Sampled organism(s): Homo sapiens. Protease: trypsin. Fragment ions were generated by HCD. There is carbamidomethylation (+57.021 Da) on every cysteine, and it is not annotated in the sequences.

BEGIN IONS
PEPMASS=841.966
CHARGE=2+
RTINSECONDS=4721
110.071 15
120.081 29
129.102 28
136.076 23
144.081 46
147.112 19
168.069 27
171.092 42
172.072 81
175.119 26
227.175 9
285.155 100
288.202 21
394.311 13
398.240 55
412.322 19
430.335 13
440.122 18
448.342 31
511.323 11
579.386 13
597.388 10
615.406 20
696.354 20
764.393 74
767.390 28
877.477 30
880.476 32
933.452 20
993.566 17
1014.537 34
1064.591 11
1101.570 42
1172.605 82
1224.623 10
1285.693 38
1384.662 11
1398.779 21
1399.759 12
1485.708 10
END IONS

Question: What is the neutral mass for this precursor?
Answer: The value is 1681.917 Da, the product of (m/z − 1.00728) and 2.

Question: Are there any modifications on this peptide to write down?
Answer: Yes. Mods: carbamylation on the N-terminus.

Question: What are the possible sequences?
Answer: (+43.01)-QILIASHLPSYELR
Assignment confidence: 99%

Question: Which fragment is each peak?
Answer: {"y1": 175.12, "y2": 288.20, "y6": 764.39, "y7": 877.48, "y8": 1014.54, "y9": 1101.57, "y10": 1172.61, "y11": 1285.69, "y12": 1398.78, "b1": 172.07, "b2": 285.16, "b3": 398.24, "b4": 511.32, "int. IL": 227.18, "immonium H": 110.07, "immonium Y": 136.08}